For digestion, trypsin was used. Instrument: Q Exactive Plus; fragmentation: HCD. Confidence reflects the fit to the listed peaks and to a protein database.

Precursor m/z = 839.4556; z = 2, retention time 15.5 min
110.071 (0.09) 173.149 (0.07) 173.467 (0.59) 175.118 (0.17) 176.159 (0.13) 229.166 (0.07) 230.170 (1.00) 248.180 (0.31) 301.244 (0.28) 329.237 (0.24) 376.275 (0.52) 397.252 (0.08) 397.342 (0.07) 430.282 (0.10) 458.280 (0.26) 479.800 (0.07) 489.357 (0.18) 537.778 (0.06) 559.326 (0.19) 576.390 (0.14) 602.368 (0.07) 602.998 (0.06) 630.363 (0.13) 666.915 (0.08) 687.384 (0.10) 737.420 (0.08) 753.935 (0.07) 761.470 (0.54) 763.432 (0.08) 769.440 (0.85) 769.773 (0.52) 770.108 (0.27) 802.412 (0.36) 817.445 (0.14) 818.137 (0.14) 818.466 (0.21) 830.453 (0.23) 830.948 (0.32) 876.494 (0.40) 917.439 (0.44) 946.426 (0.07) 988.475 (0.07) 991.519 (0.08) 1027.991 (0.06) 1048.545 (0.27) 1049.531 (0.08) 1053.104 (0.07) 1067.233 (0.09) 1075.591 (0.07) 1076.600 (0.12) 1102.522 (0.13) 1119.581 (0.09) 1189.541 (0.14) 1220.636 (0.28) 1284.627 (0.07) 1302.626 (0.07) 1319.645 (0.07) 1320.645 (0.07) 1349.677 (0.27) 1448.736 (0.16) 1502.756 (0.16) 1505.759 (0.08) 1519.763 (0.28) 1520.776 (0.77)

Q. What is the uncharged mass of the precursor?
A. Multiplying (m/z − 1.00728) by 2 gives a neutral mass of 1676.897 Da.

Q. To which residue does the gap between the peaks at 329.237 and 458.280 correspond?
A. Gap of 129.043 observed, consistent with residue mass 129.043 for glutamate (E).

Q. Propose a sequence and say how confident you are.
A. (tmt)-VETAGDDANSLK(tmt) [firm, 99%]

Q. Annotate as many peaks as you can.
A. whole tag (230.17), a1 (301.24), b1 (329.24), y1 (376.28), a2 (430.28), b2 (458.28), y2 (489.36), b3 (559.33), y3 (576.39), a4 (602.37), b4 (630.36), b5 (687.38), y5 (761.47), b6 (802.41), precursor-H2O²⁺ (830.45), precursor-NH3²⁺ (830.95), y6 (876.49), b7 (917.44), b8 (988.48), y7 (991.52), y8 (1048.55), b9 (1102.52), y9 (1119.58), b10 (1189.54), y10 (1220.64), b11-H2O (1284.63), b11 (1302.63), y11 (1349.68)